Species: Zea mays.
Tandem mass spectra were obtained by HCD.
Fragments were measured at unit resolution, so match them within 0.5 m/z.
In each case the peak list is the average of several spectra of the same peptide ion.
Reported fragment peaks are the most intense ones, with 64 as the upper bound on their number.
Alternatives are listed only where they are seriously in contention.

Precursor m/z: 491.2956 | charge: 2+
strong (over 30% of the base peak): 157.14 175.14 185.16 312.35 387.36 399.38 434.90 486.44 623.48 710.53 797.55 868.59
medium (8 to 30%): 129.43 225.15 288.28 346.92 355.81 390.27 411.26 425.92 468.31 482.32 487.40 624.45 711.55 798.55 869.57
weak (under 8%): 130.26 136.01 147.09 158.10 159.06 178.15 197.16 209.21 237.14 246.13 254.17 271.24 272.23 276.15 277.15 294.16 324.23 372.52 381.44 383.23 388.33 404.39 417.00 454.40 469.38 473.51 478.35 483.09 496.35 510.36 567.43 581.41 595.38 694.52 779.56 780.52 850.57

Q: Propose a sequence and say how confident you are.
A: LASSHVVLR (0.99)

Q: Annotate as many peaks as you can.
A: 175.14 is y1; 288.28 is y2; 387.36 is y3; 486.44 is y4; 623.48 is y5; 312.35 is y5^2; 710.53 is y6; 355.81 is y6^2; 797.55 is y7; 399.38 is y7^2; 868.59 is y8; 434.90 is y8^2; 185.16 is b2; 272.23 is b3; 496.35 is b5; 595.38 is b6; 694.52 is b7; 271.24 is y2-NH3; 346.92 is y6-H2O^2; 390.27 is y7-H2O^2; 850.57 is y8-H2O; 425.92 is y8-H2O^2; 254.17 is b3-H2O; 478.35 is b5-H2O; 567.43 is a6; 157.14 is a2 or y1-H2O; 468.31 is a5 or y4-H2O; 482.32 is prec-H2O^2; 388.33 is y3 isotope; 487.40 is y4 isotope; 624.45 is y5 isotope; 711.55 is y6 isotope; 798.55 is y7 isotope; 869.57 is y8 isotope

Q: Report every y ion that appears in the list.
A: y1, y2, y3, y4, y5, y6, y7 and y8.

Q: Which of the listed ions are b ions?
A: b2, b3, b5, b6 and b7.